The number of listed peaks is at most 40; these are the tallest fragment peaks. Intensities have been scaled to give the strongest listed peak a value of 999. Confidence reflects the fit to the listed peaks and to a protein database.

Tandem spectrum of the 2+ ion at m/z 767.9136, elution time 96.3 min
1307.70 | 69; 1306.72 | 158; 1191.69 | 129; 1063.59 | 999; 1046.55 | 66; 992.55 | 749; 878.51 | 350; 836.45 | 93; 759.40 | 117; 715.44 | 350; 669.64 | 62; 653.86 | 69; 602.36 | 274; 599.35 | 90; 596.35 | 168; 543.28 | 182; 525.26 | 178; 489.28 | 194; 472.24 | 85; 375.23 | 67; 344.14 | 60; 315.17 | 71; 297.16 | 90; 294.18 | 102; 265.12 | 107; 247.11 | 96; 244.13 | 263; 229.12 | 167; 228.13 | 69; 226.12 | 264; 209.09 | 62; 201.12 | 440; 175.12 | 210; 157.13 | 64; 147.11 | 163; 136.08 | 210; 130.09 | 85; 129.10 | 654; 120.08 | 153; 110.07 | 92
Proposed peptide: DLDKANYLINSLR (secure)
Formula: C67H111N19O22; Theoretical neutral mass: 1533.8151 Da; Mass error: -1.6 ppm; Intensity explained: 71%; Backbone bonds with an ion: 10 of 12; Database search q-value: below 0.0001; From protein: aldehyde dehydrogenase (NAD(+)) (MEDL_37064, A0A8S3T4E0); Residues: 455-467; Protein's organism: Mytilus edulis
Peak assignments:
immonium Y	136.08
y1	175.12
a2	201.12
internal IN	228.13
b2	229.12
internal DK	244.13
internal DKA	315.17
b3	344.14
y3	375.23
b4	472.24
y4	489.28
b5-H2O	525.26
b5	543.28
y10++	596.35
y5	602.36
y11++	653.86
y6	715.44
parent-NH3++	759.40
y7	878.51
y8	992.55
b9	1046.55
y9	1063.59
y10	1191.69
y11	1306.72

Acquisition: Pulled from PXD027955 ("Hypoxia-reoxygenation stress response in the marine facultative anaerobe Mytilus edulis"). Organism(s): Mytilus edulis. Conditions of this sample: material: digestive gland mitochondria; extract: phosphoprotein enrichment; treatment: normoxic control. The protein sample was treated with trypsin for digestion. Spectra were acquired on Q Exactive.